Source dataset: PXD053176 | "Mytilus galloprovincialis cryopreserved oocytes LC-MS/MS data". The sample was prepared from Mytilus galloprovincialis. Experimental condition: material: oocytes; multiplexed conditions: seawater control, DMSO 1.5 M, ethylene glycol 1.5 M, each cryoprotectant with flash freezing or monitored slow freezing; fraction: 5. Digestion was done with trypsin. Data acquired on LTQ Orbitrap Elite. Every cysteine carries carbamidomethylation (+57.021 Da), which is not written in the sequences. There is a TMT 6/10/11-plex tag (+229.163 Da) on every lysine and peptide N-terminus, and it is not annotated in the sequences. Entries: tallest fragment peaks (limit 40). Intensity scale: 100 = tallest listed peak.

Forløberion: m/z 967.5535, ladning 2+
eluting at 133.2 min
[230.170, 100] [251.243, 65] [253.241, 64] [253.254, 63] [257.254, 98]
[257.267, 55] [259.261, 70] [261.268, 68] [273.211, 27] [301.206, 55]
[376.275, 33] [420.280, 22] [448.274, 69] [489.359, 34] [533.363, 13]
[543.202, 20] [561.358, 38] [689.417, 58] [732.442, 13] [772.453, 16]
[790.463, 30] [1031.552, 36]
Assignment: AFIQTLPSDQDIK [secure, 99%]
Formula: C82[13C]8H146N18[15N]2O26 | Intensity explained: 54% | Backbone bonds with an ion: 9 of 12 | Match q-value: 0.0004 | Stretches of unproven order: P7-D9, Q10-D11
Assigned peaks:
m/z 230.170: whole tag
m/z 273.211: a(1)
m/z 301.206: b(1)
m/z 376.275: y(1)
m/z 420.280: a(2)
m/z 448.274: b(2)
m/z 489.359: y(2)
m/z 533.363: a(3)
m/z 543.202: internal PSDQD
m/z 561.358: b(3)
m/z 689.417: b(4)
m/z 732.442: y(4)
m/z 772.453: b(5)-H2O
m/z 790.463: b(5)
m/z 1031.552: y(7)